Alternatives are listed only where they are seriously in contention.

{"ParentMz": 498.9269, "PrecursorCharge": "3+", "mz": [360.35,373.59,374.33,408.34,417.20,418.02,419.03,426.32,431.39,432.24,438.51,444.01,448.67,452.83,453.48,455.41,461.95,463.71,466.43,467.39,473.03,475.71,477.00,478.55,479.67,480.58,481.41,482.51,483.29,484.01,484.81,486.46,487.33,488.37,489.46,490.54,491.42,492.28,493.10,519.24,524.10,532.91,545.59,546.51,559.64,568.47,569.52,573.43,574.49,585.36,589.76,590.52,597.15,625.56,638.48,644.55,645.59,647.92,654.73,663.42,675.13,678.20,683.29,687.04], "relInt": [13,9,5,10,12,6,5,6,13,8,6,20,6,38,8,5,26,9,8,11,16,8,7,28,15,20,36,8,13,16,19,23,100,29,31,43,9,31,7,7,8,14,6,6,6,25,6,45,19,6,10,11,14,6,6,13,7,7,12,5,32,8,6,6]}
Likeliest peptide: NHPAVGTSSAAAAGGVK (prob. 99%)
Modified residues: none
Chemical formula: C62H103N21O22
Theoretical neutral mass: 1493.7587 Da
Matched intensity: 23%
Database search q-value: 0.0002
Source protein: Uncharacterized protein (SELMODRAFT_81986, D8QZK9)
Location: 422-438
Order not fixed by the main ion series: N1-V5, G6-S9, G15-V16
Fragment matches: y(7) = 573.43 | b(16)++ = 675.13 | b(10)++ = 461.95 | b(13)++ = 568.47 | y(7) M+1 = 574.49 | b(14)++ = 597.15 | b(12)++ = 532.91 | y(8) = 644.55 | y(4) = 360.35 | y(5) = 431.39 | y(8) M+1 = 645.59 | b(5) = 519.24

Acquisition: The sample derives from Selaginella moellendorffii. Conditions of this sample: run type: fraction series; material: green tissue; extract: native protein extract, size exclusion chromatography; fraction: SEC fraction 04. Digestion enzyme: trypsin. What were the spectra measured on? Orbitrap Fusion Lumos. Fragment m/z values are accurate only to about 0.5.